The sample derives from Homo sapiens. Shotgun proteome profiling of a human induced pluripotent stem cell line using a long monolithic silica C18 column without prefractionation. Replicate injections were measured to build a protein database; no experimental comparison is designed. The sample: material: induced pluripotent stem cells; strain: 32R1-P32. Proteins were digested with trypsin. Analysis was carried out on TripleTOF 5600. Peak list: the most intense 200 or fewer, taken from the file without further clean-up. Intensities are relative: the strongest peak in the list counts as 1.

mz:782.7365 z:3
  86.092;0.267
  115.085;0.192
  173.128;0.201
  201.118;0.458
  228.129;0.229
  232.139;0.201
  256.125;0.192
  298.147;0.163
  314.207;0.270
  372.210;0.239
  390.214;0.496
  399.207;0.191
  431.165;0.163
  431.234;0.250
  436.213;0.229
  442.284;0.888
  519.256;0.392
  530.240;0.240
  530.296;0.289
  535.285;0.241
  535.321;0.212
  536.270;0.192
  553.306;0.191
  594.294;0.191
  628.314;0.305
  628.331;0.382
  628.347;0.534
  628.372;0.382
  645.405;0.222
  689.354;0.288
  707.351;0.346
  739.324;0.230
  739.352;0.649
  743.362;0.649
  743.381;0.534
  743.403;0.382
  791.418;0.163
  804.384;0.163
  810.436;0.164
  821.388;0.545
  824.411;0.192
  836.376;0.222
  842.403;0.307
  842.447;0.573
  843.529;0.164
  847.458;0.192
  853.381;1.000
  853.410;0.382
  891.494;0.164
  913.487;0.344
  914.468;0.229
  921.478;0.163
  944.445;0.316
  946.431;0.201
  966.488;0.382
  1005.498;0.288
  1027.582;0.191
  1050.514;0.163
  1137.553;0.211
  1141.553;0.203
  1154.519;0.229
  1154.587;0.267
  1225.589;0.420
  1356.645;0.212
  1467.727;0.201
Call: SLLGPYLVFMASTINGYEGTGR, 0.90
Formula: C106H164N26O32S; Order not shown by the fragments: S1-L3, G4-F9, A11-I14, G16-Y17, G19-T20, G21-R22
Fragment assignments: 173.128 a2, 232.139 y2, 314.207 b3, 390.214 y4, 519.256 y5, 739.324 y7, 853.381 y8, 1225.589 y12, 1356.645 y13